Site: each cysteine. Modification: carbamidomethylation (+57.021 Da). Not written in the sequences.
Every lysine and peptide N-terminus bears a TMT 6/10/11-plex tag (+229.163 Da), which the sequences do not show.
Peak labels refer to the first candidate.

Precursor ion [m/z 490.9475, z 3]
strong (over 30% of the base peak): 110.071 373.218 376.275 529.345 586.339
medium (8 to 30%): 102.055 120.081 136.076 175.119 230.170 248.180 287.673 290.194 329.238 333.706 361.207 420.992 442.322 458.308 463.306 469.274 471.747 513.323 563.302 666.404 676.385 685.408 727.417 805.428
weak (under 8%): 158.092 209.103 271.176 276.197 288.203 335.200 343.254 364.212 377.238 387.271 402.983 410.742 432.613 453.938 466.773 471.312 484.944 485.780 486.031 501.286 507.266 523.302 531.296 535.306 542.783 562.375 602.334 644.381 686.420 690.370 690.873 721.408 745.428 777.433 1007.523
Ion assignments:
175.119  y1 +R
288.203  y2 +L
387.271  y3 +V
458.308  y4 +A
529.345  y5 +A
666.404  y6 +H
333.706  y6++
377.238  b1 +F
563.302  b3 +GE
676.385  b4 +L
805.428  b5 +E
471.747  b6++ +H
507.266  b7++ +A
542.783  b8++ +A
158.092  y1-NH3
271.176  y2-NH3
777.433  y7-H2O
535.306  a3
484.944  prec-H2O+++
209.103  internal HA
102.055  imm. E
110.071  imm. H
120.081  imm. F
230.170  cleaved tag
Best hit: FGELEHAAVLR (0.99)
PTMs: only the fixed ones; Molecular formula: C64[13C]4H108N17[15N]O18; Matched intensity: 50%; Neutral mass: 1469.821 Da; Cleavage: one end was not made by the enzyme; Residues the ladder does not order: G2-E3

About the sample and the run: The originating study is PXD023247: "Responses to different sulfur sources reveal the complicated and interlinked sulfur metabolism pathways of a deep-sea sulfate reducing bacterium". Sampled organism(s): Oceanidesulfovibrio marinus. The sample: run type: fraction series; strain: CS1; material: cells. Cleavage enzyme: trypsin. Peptides were fragmented with HCD and the spectra were recorded on Q Exactive Plus.